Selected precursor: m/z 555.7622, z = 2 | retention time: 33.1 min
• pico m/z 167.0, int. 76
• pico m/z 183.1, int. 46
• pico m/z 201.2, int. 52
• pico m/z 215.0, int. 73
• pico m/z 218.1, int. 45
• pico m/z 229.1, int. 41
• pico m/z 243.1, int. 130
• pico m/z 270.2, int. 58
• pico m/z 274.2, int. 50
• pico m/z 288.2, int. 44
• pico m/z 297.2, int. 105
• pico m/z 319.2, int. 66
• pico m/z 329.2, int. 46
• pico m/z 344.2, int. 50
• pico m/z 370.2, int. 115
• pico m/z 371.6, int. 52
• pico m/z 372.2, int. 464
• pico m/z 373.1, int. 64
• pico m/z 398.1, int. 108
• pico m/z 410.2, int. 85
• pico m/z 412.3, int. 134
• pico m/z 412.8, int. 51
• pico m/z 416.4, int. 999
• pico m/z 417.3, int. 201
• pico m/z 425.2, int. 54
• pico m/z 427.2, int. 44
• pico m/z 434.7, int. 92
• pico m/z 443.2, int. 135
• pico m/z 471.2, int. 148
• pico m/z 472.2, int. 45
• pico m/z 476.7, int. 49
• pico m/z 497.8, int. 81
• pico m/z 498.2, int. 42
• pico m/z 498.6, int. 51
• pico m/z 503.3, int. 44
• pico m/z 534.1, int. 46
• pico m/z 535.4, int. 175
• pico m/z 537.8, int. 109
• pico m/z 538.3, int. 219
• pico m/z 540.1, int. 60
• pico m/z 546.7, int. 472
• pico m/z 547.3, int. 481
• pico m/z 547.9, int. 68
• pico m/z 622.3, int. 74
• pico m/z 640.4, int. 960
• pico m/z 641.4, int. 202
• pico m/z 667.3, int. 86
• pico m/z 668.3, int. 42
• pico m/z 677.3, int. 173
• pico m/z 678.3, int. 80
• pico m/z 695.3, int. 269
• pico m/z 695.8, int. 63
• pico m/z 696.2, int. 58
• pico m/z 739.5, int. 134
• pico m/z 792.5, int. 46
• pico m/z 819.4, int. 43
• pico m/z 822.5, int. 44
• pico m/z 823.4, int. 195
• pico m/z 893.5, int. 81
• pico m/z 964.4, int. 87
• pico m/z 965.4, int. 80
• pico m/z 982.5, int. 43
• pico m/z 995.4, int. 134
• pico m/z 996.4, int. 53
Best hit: [Gln->pyro-Glu]-QMEVSHPTAK (very high, 99%)
Calculated monoisotopic mass: 1109.5175 Da
Backbone bonds with an ion: 7 of 9
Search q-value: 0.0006
Protein match: T-complex protein 1 subunit delta (AB1Y20_014636, A0AB34IE59)
Residues: 88-97
Precursor neutral mass: 1109.510 Da
Residues the ladder does not order: Q1-M2, S5-H6
Peak identities:
  201.2 y2-17
  218.1 y2
  243.1 b2
  319.2 y3
  344.2 a3
  370.2 y7^2
  372.2 b3
  373.1 b3+i
  416.4 y4
  417.3 y4+i
  434.7 y8^2
  443.2 a4
  471.2 b4
  472.2 b4+i
  535.4 y5-18
  547.3 precursor-18^2
  622.3 y6-18
  640.4 y6
  641.4 y6+i
  667.3 a6
  677.3 b6-18
  695.3 b6
  739.5 y7
  792.5 b7
  893.5 b8
  964.4 b9
  982.5 y9-17

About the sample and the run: Organism of origin: Prymnesium parvum. Sample details: strain: 12B1; material: lyophilized cell pellet; extract: tryptic peptides (urea/SDS lysate). Digestion: trypsin. Peptides were fragmented with CID and the spectra were recorded on Orbitrap Fusion. Fragment masses are of low resolution, good to about 0.5 m/z.